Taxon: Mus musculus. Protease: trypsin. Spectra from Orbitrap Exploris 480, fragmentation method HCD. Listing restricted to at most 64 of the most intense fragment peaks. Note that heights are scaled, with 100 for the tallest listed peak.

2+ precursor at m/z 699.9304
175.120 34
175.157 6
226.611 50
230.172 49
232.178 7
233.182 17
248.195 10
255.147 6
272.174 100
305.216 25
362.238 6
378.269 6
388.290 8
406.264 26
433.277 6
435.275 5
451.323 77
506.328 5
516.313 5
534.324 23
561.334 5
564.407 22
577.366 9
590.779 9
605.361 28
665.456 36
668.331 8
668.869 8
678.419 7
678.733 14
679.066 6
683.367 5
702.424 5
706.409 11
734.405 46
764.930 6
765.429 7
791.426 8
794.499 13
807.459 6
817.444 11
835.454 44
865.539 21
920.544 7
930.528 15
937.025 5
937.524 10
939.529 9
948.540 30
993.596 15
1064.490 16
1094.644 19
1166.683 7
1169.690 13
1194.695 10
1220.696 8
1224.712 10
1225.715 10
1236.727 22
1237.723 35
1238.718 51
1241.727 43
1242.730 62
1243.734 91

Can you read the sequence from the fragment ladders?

Charge 2+ and m/z 699.9304 put the neutral mass of the precursor at 1397.846 Da.

y fragments, read from the C-terminus, starting with one water and one proton (19.018):
y1 451.323: +432.305 = K(+304.21)
y2 564.407: +113.084 = L/I
y3 665.456: +101.049 = T
y4 794.499: +129.043 = E
y5 865.539: +71.040 = A
y6 993.596: +128.057 = Q
MH+ exceeds the last y ion by 405.26, corresponding to T with the terminal +304.21

Reading from the N-terminal end, the b series starts at a proton (1.007):
b1 406.264: +405.257 = T with the terminal +304.21
b2 534.324: +128.060 = Q
b3 605.361: +71.037 = A
b4 734.405: +129.044 = E
b5 835.454: +101.049 = T
b6 948.540: +113.086 = L/I
Gap from the last b ion to MH+ - H2O: 432.30 = K(+304.21)

The matching sequence is [TMTpro]-TQAETIK[TMTpro], which has a calculated mass of 1397.838 Da. The ladders do not distinguish L from I.

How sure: 0.99
Interpreted peaks:
- 305.216: whole tag
- 378.269: a1
- 406.264: b1
- 433.277: y5^2+
- 451.323: y1
- 506.328: a2
- 516.313: b2-H2O
- 534.324: b2
- 564.407: y2
- 577.366: a3
- 605.361: b3
- 665.456: y3
- 706.409: a4
- 734.405: b4
- 794.499: y4
- 807.459: a5
- 817.444: b5-H2O
- 835.454: b5
- 865.539: y5
- 920.544: a6
- 930.528: b6-H2O
- 948.540: b6
- 993.596: y6